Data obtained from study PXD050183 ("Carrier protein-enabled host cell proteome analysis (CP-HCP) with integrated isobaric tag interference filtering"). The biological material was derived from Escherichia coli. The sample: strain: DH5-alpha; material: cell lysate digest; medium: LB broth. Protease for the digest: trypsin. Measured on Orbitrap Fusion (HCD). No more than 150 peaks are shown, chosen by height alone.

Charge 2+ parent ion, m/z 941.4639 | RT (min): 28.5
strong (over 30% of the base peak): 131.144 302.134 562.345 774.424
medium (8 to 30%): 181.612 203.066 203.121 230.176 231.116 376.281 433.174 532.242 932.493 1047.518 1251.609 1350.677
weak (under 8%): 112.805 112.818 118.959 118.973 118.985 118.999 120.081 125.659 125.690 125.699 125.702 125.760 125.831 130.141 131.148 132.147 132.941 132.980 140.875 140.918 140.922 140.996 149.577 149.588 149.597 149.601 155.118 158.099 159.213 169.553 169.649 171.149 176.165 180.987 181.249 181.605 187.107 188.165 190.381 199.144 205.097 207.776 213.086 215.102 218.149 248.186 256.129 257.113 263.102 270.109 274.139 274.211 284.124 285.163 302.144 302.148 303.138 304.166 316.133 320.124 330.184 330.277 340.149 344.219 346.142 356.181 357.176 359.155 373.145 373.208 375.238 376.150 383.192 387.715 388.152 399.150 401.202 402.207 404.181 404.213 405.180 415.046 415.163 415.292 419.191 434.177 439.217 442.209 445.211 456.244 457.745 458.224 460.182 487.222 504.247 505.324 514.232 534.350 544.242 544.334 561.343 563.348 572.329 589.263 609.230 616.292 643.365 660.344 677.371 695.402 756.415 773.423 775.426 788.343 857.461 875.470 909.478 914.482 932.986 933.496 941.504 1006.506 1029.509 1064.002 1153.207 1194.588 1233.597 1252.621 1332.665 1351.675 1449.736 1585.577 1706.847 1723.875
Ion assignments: 131.144 reporter ion, 302.134 b3+, 774.424 y5+, 562.345 y3+, 932.493 y7+, 376.281 y1+, 433.174 b4+, 1251.609 y10+, 231.116 VM internal, 1350.677 y11+, 203.121 VM-CO internal, 1047.518 y8+, 203.066 b2+, 532.242 b5+, 677.371 y4+, 1194.588 y9+, 405.180 a4+, 330.184 VMV internal, 274.139 a3+, 775.426 y5+ 13C, 1233.597 y10-H2O+, 505.324 y2+, 415.163 b4-H2O+, 504.247 a5+, 346.142 DVM internal, 914.482 y7-H2O+, 284.124 b3-H2O+, 514.232 b5-H2O+, 875.470 y6+, 563.348 y3+ 13C, 130.141 reporter ion, 756.415 y5-H2O+, 544.334 y3-H2O+, 171.149 VV-CO internal, 320.124 GFD internal, 215.102 DV internal, 445.211 DVMV internal, 1332.665 y11-H2O+, 303.138 b3+ 13C, 1029.509 y8-H2O+, 120.081 immonium F, 187.107 DV-CO internal, 399.150 PDGE internal, 205.097 GF internal, 1449.736 y12+, 213.086 PD internal, 419.191 VGFD internal, 199.144 VV internal, 1252.621 y10+ 13C, 131.148 reporter ion, 1351.675 y11+ 13C, 933.496 y7+ 13C, 132.147 reporter ion 13C, 434.177 b4+ 13C, 660.344 y4-NH3+, 263.102 FD internal, 857.461 y6-H2O+, 304.166 VGF internal, 256.129 GTP internal, 270.109 PDG internal
Rank 1: SDVMVVGFDGTPDGEK[TMT6plex]
Confidence: confident
Monoisotopic mass: 1880.9029 Da
From protein: Ribose import binding protein RbsB (rbsB, P02925)
Residues whose order the peaks leave open: S1-D2